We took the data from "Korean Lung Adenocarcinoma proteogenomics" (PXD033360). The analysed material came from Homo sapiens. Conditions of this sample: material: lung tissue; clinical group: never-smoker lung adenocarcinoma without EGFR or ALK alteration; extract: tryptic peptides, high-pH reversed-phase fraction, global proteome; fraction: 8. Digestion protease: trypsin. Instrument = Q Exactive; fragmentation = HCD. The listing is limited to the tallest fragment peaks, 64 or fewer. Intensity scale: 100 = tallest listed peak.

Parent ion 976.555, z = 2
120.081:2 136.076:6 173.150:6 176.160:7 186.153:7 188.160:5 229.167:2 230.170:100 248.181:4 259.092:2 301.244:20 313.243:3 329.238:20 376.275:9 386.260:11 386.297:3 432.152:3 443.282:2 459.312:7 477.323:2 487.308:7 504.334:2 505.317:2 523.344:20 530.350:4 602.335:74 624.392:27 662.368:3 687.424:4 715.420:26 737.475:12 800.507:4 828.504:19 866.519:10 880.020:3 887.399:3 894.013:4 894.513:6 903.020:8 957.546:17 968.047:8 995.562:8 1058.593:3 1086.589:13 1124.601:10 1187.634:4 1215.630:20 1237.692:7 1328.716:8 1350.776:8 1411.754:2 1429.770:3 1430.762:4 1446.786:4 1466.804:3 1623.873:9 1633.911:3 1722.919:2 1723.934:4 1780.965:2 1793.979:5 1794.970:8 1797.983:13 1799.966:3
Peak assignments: [(120.081, "imm. F"), (230.170, "tag ion"), (259.092, "int. EE"), (301.244, "a1"), (329.238, "b1"), (386.260, "b2"), (459.312, "a3"), (487.308, "b3"), (523.344, "y2"), (602.335, "b4"), (624.392, "y3"), (687.424, "a5"), (715.420, "b5"), (737.475, "y4"), (800.507, "a6"), (828.504, "b6"), (866.519, "y5"), (894.013, "b12++"), (894.513, "b12++ M+1"), (957.546, "b7"), (968.047, "precursor-NH3++"), (995.562, "y6"), (1058.593, "a8"), (1086.589, "b8"), (1124.601, "y7"), (1187.634, "a9"), (1215.630, "b9"), (1237.692, "y8"), (1328.716, "b10"), (1350.776, "y9"), (1411.754, "b11-H2O"), (1429.770, "b11"), (1430.762, "b11 M+1"), (1623.873, "y12")]
Rank 1: (+229.16)-VGTDLLEEEITK(+229.16)F 99%
PTMs: a TMT 6/10/11-plex tag on the N-terminus and a TMT 6/10/11-plex tag on K12; Chemical formula: C83[13C]8H148N16[15N]2O28; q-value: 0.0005; Protein match: Elongation factor 1-delta (EEF1D, P29692); Location: 254-266; Order not fixed by the main ion series: none